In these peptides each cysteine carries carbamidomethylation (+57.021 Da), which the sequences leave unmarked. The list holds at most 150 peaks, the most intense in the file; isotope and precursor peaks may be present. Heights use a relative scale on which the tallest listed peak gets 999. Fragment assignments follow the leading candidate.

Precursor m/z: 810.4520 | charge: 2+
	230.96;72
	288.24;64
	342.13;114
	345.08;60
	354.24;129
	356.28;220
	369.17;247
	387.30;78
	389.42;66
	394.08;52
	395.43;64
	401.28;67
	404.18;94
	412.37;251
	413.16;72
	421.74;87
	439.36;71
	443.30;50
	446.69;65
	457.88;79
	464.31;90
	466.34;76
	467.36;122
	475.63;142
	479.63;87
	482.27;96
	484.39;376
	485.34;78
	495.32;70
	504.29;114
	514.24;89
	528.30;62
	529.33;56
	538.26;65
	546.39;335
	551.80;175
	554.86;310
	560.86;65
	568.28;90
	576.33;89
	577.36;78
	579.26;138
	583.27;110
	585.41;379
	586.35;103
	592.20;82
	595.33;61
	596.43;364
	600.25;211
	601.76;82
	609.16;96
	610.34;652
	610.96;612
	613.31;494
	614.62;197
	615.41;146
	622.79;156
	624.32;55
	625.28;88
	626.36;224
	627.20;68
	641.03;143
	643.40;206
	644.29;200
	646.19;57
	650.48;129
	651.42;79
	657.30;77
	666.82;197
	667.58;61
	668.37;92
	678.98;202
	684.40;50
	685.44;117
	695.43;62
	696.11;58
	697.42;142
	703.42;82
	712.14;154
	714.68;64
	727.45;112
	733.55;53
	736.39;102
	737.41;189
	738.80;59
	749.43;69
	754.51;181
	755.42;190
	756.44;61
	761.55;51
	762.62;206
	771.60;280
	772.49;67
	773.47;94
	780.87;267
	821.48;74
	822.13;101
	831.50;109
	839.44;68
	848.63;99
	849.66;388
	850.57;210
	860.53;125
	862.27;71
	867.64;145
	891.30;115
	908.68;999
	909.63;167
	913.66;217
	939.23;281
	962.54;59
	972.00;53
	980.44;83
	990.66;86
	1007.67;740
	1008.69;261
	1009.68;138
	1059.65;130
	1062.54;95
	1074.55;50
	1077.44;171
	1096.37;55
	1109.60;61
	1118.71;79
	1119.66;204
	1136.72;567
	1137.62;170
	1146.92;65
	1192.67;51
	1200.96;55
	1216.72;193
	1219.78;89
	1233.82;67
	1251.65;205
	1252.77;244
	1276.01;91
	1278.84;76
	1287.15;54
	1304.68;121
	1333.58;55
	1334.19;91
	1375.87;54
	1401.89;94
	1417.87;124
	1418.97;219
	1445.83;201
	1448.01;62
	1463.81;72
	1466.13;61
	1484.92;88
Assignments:
288.24,y2
369.17,b3
401.28,y3
466.34,b4-H2O
467.36,b4-NH3
484.39,b4
485.34,b4 isotope
546.39,b9++
585.41,a5
595.33,b5-H2O
596.43,b5-NH3
610.34,b10++
613.31,b5
626.36,y5-NH3 or y10++
643.40,y5
754.51,y6-NH3
771.60,y6
772.49,y6 isotope
831.50,b7-H2O
849.66,b7
850.57,b7 isotope
908.68,y7
909.63,y7 isotope
990.66,y8-NH3
1007.67,y8
1008.69,y8 isotope
1074.55,b9-NH3
1118.71,y9-H2O
1119.66,y9-NH3
1136.72,y9
1137.62,y9 isotope
1219.78,b10
1233.82,y10-H2O
1251.65,y10
1445.83,b12
Sequence: VIRDEVHQNQILR
Conf.: 99%
Modifications: none | Elemental formula: C69H118N24O21 | Monoisotopic mass: 1618.8903 Da | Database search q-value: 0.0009 | Neutral mass: 1618.889 Da | Residues whose order the peaks leave open: V1-R3

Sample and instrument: Sample species: Sus scrofa domesticus. Sample conditions: strain: Pietrain; material: ejaculated spermatozoa; health: mature fertile; fraction: gel band 16; extract: SDS extraction, SDS-PAGE in-gel tryptic digest. The protein sample was treated with trypsin for digestion. How were the spectra acquired? On LTQ Orbitrap Velos, using CID. Fragment m/z values are accurate only to about 0.5.